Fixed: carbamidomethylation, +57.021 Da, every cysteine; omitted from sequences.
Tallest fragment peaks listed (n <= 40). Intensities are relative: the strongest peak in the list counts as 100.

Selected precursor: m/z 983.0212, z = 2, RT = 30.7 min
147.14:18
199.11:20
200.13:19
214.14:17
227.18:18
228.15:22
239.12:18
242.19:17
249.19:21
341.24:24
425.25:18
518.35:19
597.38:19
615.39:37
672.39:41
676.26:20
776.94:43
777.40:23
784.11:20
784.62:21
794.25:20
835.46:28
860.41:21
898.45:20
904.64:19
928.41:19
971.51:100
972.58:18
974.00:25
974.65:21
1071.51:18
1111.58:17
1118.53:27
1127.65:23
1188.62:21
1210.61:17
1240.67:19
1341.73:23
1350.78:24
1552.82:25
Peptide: LGIEPHSGILLYGPPGCGK
P(correct): 90%
Alternatives: none in contention
Formula: C89H141N23O25S; Calculated mass: 1964.0190 Da; Precursor error: +4.5 ppm; Intensity explained: 31%; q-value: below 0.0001; From protein: AAA family ATPase, CDC48 subfamily (Nmar_1223, A9A5W4); Position in protein: 208-226; Measured neutral mass: 1964.028 Da
Assigned peaks:
147.14,y1
518.35,y5
597.38,y6-H2O
615.39,y6
672.39,y7
776.94,y15++
835.46,y8
904.64,b9
974.00,p-H2O++
1350.78,b13
1552.82,y15

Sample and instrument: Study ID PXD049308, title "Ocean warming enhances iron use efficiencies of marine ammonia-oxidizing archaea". Organism: Nitrosopumilus maritimus SCM1. The sample: strain: SCM1; material: whole cells; medium: trace metal clean medium with 1 mM ammonia. enzyme=trypsin. The measurements were made on Orbitrap Fusion. Fragments were measured at unit resolution, so match them within 0.5 m/z.